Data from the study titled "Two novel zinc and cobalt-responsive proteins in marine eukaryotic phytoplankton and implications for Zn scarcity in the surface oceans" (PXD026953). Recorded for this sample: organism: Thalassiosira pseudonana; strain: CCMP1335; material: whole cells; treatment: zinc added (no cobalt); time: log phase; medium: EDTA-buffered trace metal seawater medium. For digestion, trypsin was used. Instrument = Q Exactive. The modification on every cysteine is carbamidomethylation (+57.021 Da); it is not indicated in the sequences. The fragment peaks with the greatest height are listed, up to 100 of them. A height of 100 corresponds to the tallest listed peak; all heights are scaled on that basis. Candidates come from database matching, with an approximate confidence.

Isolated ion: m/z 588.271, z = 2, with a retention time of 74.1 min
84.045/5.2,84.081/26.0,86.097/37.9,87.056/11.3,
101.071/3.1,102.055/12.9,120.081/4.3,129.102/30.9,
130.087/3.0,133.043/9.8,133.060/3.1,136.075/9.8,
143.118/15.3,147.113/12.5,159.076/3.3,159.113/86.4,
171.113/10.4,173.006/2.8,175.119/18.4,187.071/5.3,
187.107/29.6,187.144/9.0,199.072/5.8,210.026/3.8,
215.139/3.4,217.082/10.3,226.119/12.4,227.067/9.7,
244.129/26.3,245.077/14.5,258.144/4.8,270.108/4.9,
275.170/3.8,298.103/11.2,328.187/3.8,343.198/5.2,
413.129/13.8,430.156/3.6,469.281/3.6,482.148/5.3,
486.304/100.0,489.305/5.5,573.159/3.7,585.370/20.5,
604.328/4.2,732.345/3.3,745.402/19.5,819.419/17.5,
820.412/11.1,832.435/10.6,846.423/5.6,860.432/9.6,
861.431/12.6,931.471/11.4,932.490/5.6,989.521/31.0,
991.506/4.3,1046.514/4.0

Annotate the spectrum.
84.045 E-H2O immonium | 86.097 L/I immonium | 102.055 a1 | 133.043 C(cam) immonium | 175.119 y1 | 217.082 a2 | 227.067 b2-H2O | 245.077 b2 | 298.103 b3-H2O | 413.129 b4-H2O | 469.281 y4-NH3 | 486.304 y4 | 573.159 b5-H2O | 585.370 y5 | 745.402 y6 | 860.432 y7 | 931.471 y8

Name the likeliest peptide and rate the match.
EDADCVPTLR, probability 99%
Probable co-eluting peptide: SVGLNTDTLQK (2+), giving 147.113 y1 | 187.107 b2 | 244.129 b3 | 275.170 y2 | 489.305 y4 | 604.328 y5 | 819.419 y7 | 989.521 y9